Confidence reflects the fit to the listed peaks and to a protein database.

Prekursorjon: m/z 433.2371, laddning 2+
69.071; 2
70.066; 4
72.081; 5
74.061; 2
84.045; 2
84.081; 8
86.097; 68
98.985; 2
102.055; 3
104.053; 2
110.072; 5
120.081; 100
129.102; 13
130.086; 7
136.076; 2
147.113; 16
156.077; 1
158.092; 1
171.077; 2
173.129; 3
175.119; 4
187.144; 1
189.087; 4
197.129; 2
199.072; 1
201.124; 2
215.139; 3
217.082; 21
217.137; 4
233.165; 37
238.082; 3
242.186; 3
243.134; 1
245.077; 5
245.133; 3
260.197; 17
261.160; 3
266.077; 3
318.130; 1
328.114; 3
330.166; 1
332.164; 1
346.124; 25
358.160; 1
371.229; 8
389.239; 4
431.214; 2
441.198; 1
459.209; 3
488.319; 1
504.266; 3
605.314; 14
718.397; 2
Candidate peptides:
#1 FITDELK [high]
PTMs: none; Monoisotopic mass: 864.4593 Da; Error: +0.4 ppm; Bonds covered: 6 of 6; Neutral mass: 864.460 Da; Residues whose order the peaks leave open: none
Fragment ions: y1 at 147.113, y2 at 260.197, y3 at 389.239, y4 at 504.266, y5 at 605.314, y6 at 718.397, b2 at 261.160, y1-H2O at 129.102, y1-NH3 at 130.086, y2-H2O at 242.186, y3-H2O at 371.229, a2 at 233.165, internal IT-CO at 187.144, internal TD-CO at 189.087, internal IT-H2O at 197.129, internal TD-H2O at 199.072, internal IT at 215.139, internal TD at 217.082, internal EL at 243.134, internal DE at 245.077, internal TDE-H2O at 328.114, internal ITD at 330.166, internal TDE at 346.124, internal DEL at 358.160, internal ITDE at 459.209, imm(T) at 74.061, imm(E-H2O) at 84.045, imm(K-NH3) at 84.081, imm(L/I) at 86.097, imm(E) at 102.055, imm(F) at 120.081

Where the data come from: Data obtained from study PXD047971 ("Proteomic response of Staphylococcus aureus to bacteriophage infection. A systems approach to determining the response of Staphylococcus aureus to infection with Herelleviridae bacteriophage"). The sample analysed here came from Staphylococcus aureus. Cells were lysed with lysostaphin and deoxycholate, reduced with TCEP, alkylated with chloroacetamide, precipitated with chloroform-methanol, digested with trypsin and desalted on C18. Analysis was by nanoLC reversed-phase C18 on a Q Exactive HF-X with nano-ESI. Recorded for this sample: strain: SA191REV (sequence type 239); material: cells; medium: LB. The enzyme used for digestion was trypsin.